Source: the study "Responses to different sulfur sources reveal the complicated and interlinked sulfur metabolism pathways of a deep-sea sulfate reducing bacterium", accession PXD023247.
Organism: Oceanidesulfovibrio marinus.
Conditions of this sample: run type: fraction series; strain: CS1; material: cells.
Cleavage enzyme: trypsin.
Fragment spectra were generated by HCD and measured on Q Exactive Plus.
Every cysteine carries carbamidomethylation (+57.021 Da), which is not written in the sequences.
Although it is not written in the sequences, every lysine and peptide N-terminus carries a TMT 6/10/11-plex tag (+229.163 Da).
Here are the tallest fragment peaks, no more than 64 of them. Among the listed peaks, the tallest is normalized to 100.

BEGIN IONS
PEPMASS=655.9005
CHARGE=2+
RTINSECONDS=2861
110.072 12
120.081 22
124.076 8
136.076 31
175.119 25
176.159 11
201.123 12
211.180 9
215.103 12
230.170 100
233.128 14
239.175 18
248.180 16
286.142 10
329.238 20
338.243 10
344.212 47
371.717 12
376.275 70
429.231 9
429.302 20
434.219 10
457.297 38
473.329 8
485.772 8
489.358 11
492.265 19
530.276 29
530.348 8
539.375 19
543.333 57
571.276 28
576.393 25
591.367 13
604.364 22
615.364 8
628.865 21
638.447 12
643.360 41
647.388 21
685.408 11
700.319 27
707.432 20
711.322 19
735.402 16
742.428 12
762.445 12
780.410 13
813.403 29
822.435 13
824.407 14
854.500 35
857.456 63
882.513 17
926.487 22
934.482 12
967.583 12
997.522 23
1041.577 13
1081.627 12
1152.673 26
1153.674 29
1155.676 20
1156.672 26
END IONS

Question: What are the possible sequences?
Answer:
1) NIFMSLK: 0.99

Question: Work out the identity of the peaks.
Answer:
- imm(F), 120.081
- cleaved tag, 230.170
- b1, 344.212
- y1, 376.275
- a2, 429.302
- b2, 457.297
- y2, 489.358
- y3, 576.393
- b3, 604.364
- prec-NH3++, 647.388
- y4, 707.432
- b4, 735.402
- b5, 822.435
- y5, 854.500
- y6, 967.583
Probably mixed in: ADNLVDIALLEHCVR/3 at m/z 656.36, with y1 175.119, y3 434.219, b3 530.276, y4 571.276, b4 643.360, y5 700.319, b5 742.428, y6 813.403, b6 857.456, y7 926.487, y8 997.522, b8 1041.577